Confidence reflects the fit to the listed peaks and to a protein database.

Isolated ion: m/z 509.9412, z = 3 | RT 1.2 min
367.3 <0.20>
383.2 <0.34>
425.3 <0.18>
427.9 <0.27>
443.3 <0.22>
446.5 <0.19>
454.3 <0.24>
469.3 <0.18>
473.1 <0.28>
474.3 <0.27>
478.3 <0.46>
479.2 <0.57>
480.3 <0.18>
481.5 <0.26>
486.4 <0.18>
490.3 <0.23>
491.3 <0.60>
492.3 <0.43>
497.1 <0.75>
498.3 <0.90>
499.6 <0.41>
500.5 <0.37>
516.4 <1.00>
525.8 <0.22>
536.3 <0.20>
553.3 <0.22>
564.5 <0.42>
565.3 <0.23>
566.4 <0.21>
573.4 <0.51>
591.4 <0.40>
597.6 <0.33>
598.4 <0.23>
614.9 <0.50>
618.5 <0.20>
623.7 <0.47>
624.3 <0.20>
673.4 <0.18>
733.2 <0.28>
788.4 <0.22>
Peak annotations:
* 478.3 = y4
* 591.4 = y5
* 516.4 = y9++
* 623.7 = y11++
* 673.4 = y12++
* 383.2 = b4
* 497.1 = b5
* 525.8 = b10++
* 469.3 = b9++ or a5
* 573.4 = y10++ or y5-H2O
Best hit: [Gln->pyro-Glu]-QAVTNPQNTLFAIK 90%
Modified residues: cyclisation to pyroglutamate on the N-terminus
Molecular formula: C69H110N18O21
Monoisotopic mass: 1526.8093 Da
Precursor error: -4.9 ppm
Observed mass: 1526.802 Da
Stretches of unproven order: Q1-A2, P6-T9, F11-K14

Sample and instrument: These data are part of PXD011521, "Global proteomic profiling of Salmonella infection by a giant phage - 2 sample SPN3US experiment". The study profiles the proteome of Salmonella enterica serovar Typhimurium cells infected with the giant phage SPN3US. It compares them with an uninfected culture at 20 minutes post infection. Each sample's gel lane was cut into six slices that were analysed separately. Digestion: trypsin. The data come from LTQ Orbitrap Velos. Fragment m/z values are accurate only to about 0.5.